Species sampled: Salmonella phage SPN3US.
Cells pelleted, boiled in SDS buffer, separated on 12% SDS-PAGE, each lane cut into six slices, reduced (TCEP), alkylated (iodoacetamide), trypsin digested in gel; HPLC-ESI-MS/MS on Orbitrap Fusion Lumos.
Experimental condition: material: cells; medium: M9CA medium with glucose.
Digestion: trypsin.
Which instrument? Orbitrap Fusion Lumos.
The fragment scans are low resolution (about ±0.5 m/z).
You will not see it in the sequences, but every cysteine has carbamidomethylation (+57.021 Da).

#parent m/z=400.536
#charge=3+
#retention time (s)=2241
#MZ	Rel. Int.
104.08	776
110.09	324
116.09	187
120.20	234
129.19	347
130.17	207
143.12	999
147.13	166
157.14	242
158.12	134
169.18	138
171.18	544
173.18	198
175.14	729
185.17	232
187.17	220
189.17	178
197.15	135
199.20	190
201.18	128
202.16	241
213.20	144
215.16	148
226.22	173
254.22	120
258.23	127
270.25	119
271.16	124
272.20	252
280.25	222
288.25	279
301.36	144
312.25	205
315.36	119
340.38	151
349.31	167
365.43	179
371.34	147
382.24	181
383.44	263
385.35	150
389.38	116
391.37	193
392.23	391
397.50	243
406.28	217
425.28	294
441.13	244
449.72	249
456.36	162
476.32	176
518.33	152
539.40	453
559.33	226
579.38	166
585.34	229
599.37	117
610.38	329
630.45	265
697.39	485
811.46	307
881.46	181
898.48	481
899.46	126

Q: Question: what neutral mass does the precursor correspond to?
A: 1198.586 Da = 3 × (m/z − 1.00728).

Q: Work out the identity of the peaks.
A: 104.08 (immonium M), 110.09 (immonium H), 157.14 (y1-H2O), 171.18 (b2-H2O), 175.14 (y1), 189.17 (b2), 213.20 (y3++), 270.25 (y2-H2O or y4++), 271.16 (y2-NH3 or y7+++), 288.25 (y2), 349.31 (y6++), 406.28 (y7++), 425.28 (y3), 449.72 (y8++), 539.40 (y4), 610.38 (y5), 697.39 (y6), 811.46 (y7), 881.46 (y8-NH3), 898.48 (y8), 899.46 (y8 isotope)

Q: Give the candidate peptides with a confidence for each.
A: MGLSNSANHLR [secure, 99%]

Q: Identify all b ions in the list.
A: b2.

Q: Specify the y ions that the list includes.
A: y1, y2, y3, y4, y5, y6, y7 and y8.

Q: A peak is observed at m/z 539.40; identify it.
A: The ion y4 gives the peak at m/z 539.40; it corresponds to the last 4 residues (NHLR), charge 1+.